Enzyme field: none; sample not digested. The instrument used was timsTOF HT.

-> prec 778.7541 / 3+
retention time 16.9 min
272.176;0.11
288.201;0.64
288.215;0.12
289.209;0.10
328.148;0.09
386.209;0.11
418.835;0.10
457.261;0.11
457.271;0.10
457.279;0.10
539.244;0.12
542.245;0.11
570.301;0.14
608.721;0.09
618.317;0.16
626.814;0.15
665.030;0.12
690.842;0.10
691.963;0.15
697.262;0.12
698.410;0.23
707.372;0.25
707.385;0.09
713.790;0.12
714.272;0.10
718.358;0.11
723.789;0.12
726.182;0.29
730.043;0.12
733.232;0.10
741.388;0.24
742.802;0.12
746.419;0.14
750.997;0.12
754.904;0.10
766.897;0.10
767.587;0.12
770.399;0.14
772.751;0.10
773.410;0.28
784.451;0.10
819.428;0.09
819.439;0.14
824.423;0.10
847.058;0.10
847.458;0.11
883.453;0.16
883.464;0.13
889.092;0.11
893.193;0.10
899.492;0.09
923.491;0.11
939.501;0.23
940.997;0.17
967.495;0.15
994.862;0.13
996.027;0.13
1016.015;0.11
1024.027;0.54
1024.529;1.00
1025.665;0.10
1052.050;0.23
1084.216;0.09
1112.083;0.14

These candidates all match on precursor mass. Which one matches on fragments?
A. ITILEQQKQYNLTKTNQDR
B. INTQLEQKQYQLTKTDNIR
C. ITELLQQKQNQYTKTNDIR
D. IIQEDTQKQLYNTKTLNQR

Option C: ITELLQQKQNQYTKTNDIR.

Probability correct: 0.99
Assigned peaks: {"b17++ isotope": 1024.529, "y2": 288.201, "b17++": 1024.027, "y17+++": 707.372, "b6": 698.410, "y17-NH3++": 1052.050, "y15++": 939.501, "y5": 618.317, "y10++": 626.814, "y6": 746.419, "y16++": 996.027, "y7": 847.458, "y3-NH3": 386.209, "b4": 457.261, "y12++": 754.904, "precursor-H2O+++": 772.751, "y11++": 690.842}